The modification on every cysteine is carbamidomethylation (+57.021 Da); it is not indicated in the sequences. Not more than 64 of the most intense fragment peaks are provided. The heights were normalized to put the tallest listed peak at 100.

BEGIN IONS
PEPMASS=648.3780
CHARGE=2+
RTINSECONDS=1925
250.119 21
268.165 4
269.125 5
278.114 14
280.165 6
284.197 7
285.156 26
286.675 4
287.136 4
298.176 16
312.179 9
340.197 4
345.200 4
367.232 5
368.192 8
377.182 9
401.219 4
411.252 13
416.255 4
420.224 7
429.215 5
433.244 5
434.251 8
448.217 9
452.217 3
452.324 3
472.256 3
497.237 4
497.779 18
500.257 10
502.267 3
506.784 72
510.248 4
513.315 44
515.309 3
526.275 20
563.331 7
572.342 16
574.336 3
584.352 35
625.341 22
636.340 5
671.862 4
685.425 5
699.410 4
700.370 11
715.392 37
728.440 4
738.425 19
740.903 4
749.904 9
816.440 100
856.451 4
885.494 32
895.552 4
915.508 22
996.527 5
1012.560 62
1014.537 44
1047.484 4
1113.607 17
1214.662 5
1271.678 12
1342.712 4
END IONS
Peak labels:
m/z 816.440: y8+
m/z 506.784: y10++
m/z 1012.560: y10+
m/z 513.315: y5+
m/z 715.392: y7+
m/z 584.352: y6+
m/z 915.508: y9+
m/z 497.779: y10-H2O++
m/z 298.176: int PVT
m/z 500.257: int PVTMA
m/z 284.197: b3+
m/z 563.331: y11++
m/z 280.165: int PVT-H2O
m/z 367.232: int GLPV
m/z 429.215: int PVTM
m/z 268.165: int GLP
Ranked matches: {"LGLPVTMAPALGR": "99%"}
Mods: none | Formula: C58H102N16O15S | Error: -1.3 ppm | Source protein: arsenite-transporting ATPase (MXAN_4041, Q1D553) | Protein positions: 615-627 | Protein's organism: Myxococcus xanthus | Neutral mass: 1294.741 Da | Stretches of unproven order: L1-G2, P9-R13

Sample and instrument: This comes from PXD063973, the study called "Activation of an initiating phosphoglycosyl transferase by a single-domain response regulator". organism=Myxococcus xanthus DK 1622. Enzyme used for proteolysis: trypsin. These are HCD spectra acquired on Orbitrap Exploris 480.